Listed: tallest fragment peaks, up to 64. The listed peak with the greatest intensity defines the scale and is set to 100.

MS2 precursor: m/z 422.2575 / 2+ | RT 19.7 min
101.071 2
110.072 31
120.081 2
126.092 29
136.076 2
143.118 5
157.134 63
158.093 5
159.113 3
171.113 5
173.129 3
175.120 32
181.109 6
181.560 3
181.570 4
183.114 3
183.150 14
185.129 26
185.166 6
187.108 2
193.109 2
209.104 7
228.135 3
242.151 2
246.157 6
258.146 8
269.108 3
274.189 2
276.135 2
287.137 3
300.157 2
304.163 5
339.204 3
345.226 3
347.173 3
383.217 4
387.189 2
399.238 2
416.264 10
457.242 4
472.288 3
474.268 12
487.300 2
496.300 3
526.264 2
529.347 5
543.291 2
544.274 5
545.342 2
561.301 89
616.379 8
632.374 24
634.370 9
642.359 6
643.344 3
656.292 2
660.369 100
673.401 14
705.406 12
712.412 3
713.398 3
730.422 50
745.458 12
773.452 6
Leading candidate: IGGSIK(+42.01)AR (prob. 0.99)
Modified residues: acetylation on K6
Molecular formula: C36H66N12O11
Precursor error: +3.6 ppm
Share of listed intensity explained: 27%
Bond coverage: 7 of 7
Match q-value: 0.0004
From protein: Protein FAF1 (FAF1, P40546)
Protein positions: 287-294
Protein's organism: Saccharomyces cerevisiae
Measured neutral mass: 842.500 Da
Fragment ions: 126.092 [imm K(ac)-17], 143.118 [a2], 158.093 [y1-17], 171.113 [b2], 175.120 [y1], 228.135 [b3], 246.157 [y2], 258.146 [int GSI], 399.238 [y3-17], 416.264 [y3], 529.347 [y4], 616.379 [y5], 673.401 [y6], 712.412 [y7-18], 713.398 [y7-17], 730.422 [y7]

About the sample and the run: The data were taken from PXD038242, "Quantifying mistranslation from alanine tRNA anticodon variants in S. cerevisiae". Sampled organism(s): Saccharomyces cerevisiae. Sample conditions: material: cells; medium: medium lacking leucine and uracil. Digestion protease: trypsin. Spectra were recorded on Orbitrap Eclipse using HCD fragmentation.